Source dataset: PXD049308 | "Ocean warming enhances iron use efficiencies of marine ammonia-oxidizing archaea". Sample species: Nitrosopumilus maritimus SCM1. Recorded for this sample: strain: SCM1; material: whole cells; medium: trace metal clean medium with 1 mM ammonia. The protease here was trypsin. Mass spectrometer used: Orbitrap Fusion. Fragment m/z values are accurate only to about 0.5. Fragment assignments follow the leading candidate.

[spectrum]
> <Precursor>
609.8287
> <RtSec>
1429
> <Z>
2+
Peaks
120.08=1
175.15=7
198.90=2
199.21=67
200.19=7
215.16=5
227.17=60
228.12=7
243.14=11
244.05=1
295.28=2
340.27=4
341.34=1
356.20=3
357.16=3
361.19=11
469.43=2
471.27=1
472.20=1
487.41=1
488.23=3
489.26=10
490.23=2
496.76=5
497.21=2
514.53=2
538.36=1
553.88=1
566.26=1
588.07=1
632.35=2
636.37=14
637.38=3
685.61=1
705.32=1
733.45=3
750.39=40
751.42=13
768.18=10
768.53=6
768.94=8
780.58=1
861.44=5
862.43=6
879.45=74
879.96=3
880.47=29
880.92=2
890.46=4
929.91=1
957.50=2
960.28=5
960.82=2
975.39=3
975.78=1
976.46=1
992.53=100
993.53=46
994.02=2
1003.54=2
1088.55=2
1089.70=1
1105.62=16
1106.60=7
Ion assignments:
175.15	y1+
199.21	a2+
227.17	b2+
340.27	b3+
361.19	y3+
489.26	y4+
490.23	y4+ 13C
496.76	y8++
636.37	y5+
637.38	y5+ 13C
733.45	y6-NH3+
750.39	y6+
751.42	y6+ 13C
861.44	y7-H2O+
862.43	y7-NH3+
879.45	y7+
992.53	y8+
993.53	y8+ 13C
1105.62	y9+
1106.60	y9+ 13C
Sequences that fit:
1. ILIENFQGER	99%
Modifications: none | Calculated monoisotopic mass: 1217.6404 Da | Mass error: +2.0 ppm | Backbone bonds with an ion: 8 of 9 | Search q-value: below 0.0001 | Species: Nitrosopumilus maritimus | Measured neutral mass: 1217.643 Da